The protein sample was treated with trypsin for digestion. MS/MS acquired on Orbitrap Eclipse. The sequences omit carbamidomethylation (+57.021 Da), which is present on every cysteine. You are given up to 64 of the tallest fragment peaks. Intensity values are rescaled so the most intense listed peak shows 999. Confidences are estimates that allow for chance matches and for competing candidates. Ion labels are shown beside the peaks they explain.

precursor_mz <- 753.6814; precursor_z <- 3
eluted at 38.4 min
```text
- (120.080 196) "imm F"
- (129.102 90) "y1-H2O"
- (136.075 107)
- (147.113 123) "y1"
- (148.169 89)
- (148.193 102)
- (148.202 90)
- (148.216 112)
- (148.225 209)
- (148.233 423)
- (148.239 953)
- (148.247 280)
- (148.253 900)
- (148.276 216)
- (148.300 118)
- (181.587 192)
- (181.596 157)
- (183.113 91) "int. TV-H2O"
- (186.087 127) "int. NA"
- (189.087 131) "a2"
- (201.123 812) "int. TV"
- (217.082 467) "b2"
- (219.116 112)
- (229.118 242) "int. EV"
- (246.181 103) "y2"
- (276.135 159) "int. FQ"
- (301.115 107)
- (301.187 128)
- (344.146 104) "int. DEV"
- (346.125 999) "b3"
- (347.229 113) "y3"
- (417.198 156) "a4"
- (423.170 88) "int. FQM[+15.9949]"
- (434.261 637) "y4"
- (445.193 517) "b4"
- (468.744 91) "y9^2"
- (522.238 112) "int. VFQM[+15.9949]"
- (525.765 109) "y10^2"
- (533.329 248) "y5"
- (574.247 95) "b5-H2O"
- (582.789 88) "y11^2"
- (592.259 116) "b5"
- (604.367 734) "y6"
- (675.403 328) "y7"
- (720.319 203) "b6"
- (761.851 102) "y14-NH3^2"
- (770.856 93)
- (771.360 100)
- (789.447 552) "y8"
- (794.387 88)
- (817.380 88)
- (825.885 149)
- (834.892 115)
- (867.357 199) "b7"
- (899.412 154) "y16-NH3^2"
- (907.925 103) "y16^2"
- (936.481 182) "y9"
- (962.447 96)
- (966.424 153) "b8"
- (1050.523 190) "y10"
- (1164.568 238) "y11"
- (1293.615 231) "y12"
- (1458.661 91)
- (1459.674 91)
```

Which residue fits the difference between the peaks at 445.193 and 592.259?
The two peaks differ by 147.066; this matches phenylalanine (F), residue mass 147.068.

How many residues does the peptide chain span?
Number of residues: 20.

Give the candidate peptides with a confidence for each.
#1 TDEVFQM[+15.9949]VENNM[+15.9949]NAAVSTVK - 0.99

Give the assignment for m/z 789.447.
m/z 789.447 is due to y8, that is, the last 8 residues (NAAVSTVK), charge 1+.

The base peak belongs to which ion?
mz=346.125; ion=b3; description=the first 3 residues (TDE), charge 1+

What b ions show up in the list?
b2, b3, b4, b5, b6, b7 and b8.